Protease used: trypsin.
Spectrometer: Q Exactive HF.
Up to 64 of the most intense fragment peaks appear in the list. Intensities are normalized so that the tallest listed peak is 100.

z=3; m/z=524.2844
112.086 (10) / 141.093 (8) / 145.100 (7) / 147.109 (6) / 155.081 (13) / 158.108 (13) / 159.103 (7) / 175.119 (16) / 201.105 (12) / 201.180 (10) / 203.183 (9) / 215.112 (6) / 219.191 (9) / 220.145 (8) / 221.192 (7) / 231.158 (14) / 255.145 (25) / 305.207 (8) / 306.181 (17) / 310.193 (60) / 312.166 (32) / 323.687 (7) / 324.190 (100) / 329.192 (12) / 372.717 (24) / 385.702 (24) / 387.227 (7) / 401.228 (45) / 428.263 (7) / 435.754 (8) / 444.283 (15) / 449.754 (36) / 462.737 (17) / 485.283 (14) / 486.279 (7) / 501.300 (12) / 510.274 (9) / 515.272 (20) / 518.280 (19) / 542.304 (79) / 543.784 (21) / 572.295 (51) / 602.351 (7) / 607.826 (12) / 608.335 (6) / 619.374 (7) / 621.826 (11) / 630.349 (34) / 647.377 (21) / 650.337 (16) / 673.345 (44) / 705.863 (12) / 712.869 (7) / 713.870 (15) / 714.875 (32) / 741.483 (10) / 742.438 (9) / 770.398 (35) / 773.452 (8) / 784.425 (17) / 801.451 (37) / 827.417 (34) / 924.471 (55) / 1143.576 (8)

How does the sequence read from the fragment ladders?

The 3+ precursor at m/z 524.2844 corresponds to a neutral mass of 1569.831 Da.

y ions read from the C-terminal end; the starting point is water plus a proton (19.018):
y1 175.119: +156.101 = R
y3 329.192: +154.073 = perhaps G + P (order unknown)
y4 428.263: +99.071 = V
y5 485.283: +57.020 = G
y6 542.304: +57.021 = G
y7 673.345: +131.041 = M
y8 770.398: +97.053 = P
y9 827.417: +57.019 = G
y10 924.471: +97.054 = P
Between the last y ion and the whole peptide (MH+): 646.37 = perhaps R + W, after taking off the terminal +304.21 (order unknown)

Start at 1.007 (a proton) and follow the b series from the N-terminus:
b ion 647.377: +646.370 = perhaps R + W, after taking off the terminal +304.21 (order unknown)
b ion 801.451: +154.074 = perhaps G + P (order unknown)
b ion 1143.576: +342.125 = an open gap

From these steps alone: {646.370}PGPMGGV{154.073}R.

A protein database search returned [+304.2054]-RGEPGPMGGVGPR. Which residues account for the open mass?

- [+304.2054]-RGE: calculated 646.371, observed 646.370
- GP: calculated 154.074, observed 154.073
Total: 1569.835 Da calculated, 1569.831 Da from the precursor.

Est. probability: 99%
Peak labels: {"112.086": "Imm-R-NH3", "155.081": "internal-PG", "175.119": "y1", "231.158": "b1++", "255.145": "y2-NH3", "312.166": "y3-NH3", "324.190": "b3++", "329.192": "y3", "372.717": "b4++", "385.702": "y8++", "401.228": "b5++", "428.263": "y4", "449.754": "b6++", "462.737": "y10++", "485.283": "y5", "501.300": "b2-NH3", "515.272": "b7++", "518.280": "parent-H2O+++", "542.304": "y6", "543.784": "b8++", "572.295": "b9++", "619.374": "a3", "621.826": "b10++", "630.349": "b3-NH3", "647.377": "b3", "650.337": "b11++", "673.345": "y7", "770.398": "y8", "773.452": "a5", "784.425": "b5-NH3", "801.451": "b5", "827.417": "y9", "924.471": "y10", "1143.576": "b9"}